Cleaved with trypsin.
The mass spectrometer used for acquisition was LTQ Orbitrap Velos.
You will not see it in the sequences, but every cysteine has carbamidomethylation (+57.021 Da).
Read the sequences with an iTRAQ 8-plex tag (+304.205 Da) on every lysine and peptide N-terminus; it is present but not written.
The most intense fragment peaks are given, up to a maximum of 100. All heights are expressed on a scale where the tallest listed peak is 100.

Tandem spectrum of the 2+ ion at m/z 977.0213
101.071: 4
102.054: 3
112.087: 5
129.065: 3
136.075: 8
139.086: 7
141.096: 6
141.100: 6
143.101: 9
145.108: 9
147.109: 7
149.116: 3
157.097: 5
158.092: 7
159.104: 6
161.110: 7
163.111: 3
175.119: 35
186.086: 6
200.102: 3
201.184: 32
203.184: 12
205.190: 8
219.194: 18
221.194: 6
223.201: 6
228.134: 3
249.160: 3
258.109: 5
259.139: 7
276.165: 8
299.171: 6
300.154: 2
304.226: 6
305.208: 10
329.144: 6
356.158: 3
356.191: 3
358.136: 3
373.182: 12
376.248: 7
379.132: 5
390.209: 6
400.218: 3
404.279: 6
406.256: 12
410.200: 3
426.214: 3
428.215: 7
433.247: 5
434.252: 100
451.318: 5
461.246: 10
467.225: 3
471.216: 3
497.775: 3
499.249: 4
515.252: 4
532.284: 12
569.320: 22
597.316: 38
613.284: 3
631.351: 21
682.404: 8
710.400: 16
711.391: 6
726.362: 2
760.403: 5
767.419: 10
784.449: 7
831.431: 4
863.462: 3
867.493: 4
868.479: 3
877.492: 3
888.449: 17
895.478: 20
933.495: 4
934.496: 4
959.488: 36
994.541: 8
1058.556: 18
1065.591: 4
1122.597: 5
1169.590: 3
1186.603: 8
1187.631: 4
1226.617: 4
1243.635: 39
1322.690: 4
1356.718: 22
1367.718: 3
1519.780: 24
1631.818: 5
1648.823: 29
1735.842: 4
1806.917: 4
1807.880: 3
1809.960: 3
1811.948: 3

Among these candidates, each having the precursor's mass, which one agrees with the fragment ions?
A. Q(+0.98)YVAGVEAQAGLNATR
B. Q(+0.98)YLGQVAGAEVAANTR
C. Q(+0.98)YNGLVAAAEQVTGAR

Select B (Q(+0.98)YLGQVAGAEVAANTR). Count the b and y ions that match: 12 for A, 24 for B and 10 for C.

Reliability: secure, 99%
Explained peaks:
- 101.071: imm(Q)
- 102.054: imm(E)
- 112.087: imm(R-NH3)
- 129.065: int. AG
- 136.075: imm(Y)
- 158.092: y1-NH3
- 175.119: y1
- 186.086: int. GQ
- 200.102: int. AGA
- 228.134: int. QV
- 258.109: int. GAE
- 259.139: y2-NH3
- 276.165: y2
- 299.171: int. LGQ
- 300.154: int. AEV
- 329.144: int. AGAE
- 356.191: int. GQVA
- 373.182: y3-NH3
- 390.209: y3
- 406.256: a1
- 434.252: b1
- 461.246: y4
- 515.252: y5-NH3
- 532.284: y5
- 569.320: a2
- 597.316: b2
- 631.351: y6
- 682.404: a3
- 710.400: b3
- 760.403: y7
- 767.419: b4
- 831.431: y8
- 888.449: y9
- 895.478: b5
- 959.488: y10
- 994.541: b6
- 1058.556: y11
- 1065.591: b7
- 1122.597: b8
- 1169.590: y12-NH3
- 1186.603: y12
- 1226.617: y13-NH3
- 1243.635: y13
- 1322.690: b10
- 1356.718: y14
- 1519.780: y15